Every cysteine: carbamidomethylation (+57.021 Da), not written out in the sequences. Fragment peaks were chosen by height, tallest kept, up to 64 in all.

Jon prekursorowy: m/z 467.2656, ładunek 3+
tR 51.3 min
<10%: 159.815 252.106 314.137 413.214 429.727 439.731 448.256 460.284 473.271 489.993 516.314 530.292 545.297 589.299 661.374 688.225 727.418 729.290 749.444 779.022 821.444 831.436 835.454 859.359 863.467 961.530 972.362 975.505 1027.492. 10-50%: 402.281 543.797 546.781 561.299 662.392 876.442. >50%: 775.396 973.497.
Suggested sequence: SLLIPTDVEKER, 90%
PTMs: none; Chemical formula: C61H106N16O21; Monoisotopic mass: 1398.7718 Da; Bond coverage: 5 of 11; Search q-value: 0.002; Taxon: Flavobacterium johnsoniae; Observed mass: 1398.775 Da; Cleavage: one end was not made by the enzyme; Order not fixed by the main ion series: S1-L3, D7-V8, E9-R12
Matched peaks: {"561.299": "y4", "775.396": "y6", "876.442": "y7", "973.497": "y8", "543.797": "y9^2", "314.137": "PTD internal"}

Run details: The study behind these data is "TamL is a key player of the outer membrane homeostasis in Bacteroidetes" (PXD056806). The sample derives from Flavobacterium johnsoniae. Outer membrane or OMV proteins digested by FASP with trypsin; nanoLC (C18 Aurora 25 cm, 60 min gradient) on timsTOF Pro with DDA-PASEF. Conditions of this sample: medium: CYE medium. Proteins were digested with trypsin. MS instrument: timsTOF Pro.